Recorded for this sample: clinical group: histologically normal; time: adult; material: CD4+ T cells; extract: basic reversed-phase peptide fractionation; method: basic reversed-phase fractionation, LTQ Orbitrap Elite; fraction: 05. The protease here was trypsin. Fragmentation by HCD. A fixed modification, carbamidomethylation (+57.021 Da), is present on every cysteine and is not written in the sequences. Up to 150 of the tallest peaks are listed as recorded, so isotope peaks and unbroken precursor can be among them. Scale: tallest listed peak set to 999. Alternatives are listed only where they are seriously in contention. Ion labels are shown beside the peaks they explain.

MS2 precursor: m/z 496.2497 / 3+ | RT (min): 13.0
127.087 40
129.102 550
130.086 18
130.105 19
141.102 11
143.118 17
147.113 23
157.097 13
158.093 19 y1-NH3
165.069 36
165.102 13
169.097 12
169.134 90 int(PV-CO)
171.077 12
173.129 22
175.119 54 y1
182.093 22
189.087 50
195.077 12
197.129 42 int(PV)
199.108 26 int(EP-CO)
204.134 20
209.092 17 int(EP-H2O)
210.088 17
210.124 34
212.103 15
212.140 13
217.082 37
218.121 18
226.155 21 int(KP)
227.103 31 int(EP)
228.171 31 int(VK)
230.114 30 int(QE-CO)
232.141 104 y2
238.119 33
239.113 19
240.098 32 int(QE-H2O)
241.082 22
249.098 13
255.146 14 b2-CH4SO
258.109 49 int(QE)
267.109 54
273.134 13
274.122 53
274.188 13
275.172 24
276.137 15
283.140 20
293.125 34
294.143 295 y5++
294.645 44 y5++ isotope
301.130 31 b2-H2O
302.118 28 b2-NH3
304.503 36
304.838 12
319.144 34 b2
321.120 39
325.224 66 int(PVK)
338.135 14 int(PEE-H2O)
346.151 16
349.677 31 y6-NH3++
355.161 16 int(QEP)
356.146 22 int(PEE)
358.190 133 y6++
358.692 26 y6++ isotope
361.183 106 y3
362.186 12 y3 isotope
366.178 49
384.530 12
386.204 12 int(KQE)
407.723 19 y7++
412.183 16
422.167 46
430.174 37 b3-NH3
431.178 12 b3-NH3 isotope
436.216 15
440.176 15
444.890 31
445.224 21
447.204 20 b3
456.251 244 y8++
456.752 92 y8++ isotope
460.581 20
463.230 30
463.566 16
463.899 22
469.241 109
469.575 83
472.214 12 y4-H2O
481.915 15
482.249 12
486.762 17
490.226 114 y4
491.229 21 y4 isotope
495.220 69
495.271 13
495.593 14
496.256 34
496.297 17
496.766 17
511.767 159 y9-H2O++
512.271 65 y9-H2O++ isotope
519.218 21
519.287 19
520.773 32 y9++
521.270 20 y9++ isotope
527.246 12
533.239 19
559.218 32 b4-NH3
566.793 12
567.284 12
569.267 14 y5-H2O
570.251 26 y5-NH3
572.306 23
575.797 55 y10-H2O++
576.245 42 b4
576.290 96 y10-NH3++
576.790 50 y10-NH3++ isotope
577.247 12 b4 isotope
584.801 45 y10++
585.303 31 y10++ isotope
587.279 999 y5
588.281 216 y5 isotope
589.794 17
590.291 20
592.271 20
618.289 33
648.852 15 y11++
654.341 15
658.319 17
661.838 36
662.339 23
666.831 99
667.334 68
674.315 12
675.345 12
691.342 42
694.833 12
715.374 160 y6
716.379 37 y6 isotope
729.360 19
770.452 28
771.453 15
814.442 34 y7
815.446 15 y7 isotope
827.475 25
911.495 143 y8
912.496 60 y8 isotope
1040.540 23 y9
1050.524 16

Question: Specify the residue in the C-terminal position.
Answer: R = arginine.

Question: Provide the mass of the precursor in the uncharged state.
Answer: (m/z − 1.00728) × 3 = 1485.727 Da.

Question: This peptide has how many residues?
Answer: 12 residues long.

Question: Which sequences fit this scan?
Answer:
* (carb)-M(ox)KQEPVKPEEGR | 0.99

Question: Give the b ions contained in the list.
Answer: b2, b3 and b4.

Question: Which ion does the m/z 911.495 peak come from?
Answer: m/z 911.495 is labelled y8, which refers to the last 8 residues (PVKPEEGR), charge 1+.

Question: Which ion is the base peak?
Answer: The ion observed at m/z 587.279 is y5. It represents the last 5 residues (PEEGR), charge 1+.